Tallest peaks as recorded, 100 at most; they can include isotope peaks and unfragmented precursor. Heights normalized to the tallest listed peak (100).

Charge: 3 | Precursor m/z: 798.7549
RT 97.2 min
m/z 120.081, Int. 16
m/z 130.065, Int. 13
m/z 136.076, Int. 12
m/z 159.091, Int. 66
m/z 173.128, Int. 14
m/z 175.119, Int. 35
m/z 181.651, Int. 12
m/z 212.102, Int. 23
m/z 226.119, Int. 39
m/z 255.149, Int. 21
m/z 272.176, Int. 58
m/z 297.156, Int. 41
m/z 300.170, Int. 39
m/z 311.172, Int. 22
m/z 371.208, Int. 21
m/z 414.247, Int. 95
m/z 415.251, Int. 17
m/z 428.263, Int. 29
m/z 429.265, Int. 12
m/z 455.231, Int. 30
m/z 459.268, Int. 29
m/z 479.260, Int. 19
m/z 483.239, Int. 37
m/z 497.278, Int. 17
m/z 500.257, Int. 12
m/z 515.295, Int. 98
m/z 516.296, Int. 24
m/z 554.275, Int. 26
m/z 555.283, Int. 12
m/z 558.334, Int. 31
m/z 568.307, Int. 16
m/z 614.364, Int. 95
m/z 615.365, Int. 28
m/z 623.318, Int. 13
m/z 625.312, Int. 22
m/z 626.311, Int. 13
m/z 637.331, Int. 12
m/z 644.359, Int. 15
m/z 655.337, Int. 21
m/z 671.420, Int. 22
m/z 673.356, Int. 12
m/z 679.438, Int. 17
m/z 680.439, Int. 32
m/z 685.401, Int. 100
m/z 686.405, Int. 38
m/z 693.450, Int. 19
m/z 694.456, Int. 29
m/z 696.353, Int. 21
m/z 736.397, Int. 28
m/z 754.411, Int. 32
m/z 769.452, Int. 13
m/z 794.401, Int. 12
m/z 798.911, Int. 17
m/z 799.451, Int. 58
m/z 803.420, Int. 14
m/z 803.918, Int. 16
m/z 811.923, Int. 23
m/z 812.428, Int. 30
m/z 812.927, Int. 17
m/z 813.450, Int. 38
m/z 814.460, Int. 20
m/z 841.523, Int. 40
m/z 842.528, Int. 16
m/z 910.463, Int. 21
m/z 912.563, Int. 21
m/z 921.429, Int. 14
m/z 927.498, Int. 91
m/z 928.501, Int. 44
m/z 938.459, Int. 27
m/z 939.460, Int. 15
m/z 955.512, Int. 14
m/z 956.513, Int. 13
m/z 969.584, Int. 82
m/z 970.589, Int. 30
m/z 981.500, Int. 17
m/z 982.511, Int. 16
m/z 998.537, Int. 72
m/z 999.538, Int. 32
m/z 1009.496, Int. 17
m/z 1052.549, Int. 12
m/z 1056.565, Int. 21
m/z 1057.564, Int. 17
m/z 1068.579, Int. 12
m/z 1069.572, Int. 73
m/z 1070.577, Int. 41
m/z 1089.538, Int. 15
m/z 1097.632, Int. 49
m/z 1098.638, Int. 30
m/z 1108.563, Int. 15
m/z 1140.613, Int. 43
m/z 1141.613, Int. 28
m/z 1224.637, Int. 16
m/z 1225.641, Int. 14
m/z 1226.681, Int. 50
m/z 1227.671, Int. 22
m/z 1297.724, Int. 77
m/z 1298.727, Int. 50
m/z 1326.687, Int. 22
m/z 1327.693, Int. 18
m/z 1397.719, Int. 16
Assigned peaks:
ion	m/z
imm. W	159.091
y1	175.119
b3-H2O	212.102
internal PQ	226.119
internal PQA	297.156
y3-NH3	300.170
b4-H2O	311.172
y4	414.247
y4 M+1	415.251
b6-H2O	455.231
internal PQAW	483.239
y5-H2O	497.278
y5	515.295
y5 M+1	516.296
internal PQAWA	554.275
internal PQAWA M+1	555.283
b7-H2O	568.307
y6	614.364
y6 M+1	615.365
internal PQAWAA	625.312
internal PQAWAA M+1	626.311
b8-H2O	655.337
b8	673.356
y7	685.401
y7 M+1	686.405
b9-H2O	754.411
y16-NH3^2	803.420
y16-NH3^2 M+1	803.918
y16^2	811.923
y16^2 M+1	812.428
y16^2 M+2	812.927
y8	813.450
y8 M+1	814.460
y9-NH3	910.463
y9	927.498
y9 M+1	928.501
y10-NH3	981.500
y10-NH3 M+1	982.511
y10	998.537
y10 M+1	999.538
y11-NH3	1052.549
b12	1068.579
y11	1069.572
y11 M+1	1070.577
y12	1140.613
y12 M+1	1141.613
y13	1326.687
y13 M+1	1327.693
y14	1397.719
Rank 1: AASVGSLSVPQAWAAANQAVTPAAR (99%)
Mods: none
Formula: C104H168N32O33
Mass error: -1.0 ppm
Share of listed intensity explained: 57%
Bonds covered: 14 of 24
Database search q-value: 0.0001
Residues whose order the peaks leave open: A1-S8, P10-Q11, P22-A24

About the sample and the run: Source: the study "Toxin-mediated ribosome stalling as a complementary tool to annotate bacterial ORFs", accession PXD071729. Species sampled: Mycobacterium tuberculosis H37Rv. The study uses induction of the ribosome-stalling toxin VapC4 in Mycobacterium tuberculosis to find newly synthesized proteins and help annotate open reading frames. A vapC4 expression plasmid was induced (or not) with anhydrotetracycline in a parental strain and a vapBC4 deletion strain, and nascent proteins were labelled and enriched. Digestion: trypsin. The spectra were recorded on Orbitrap Eclipse.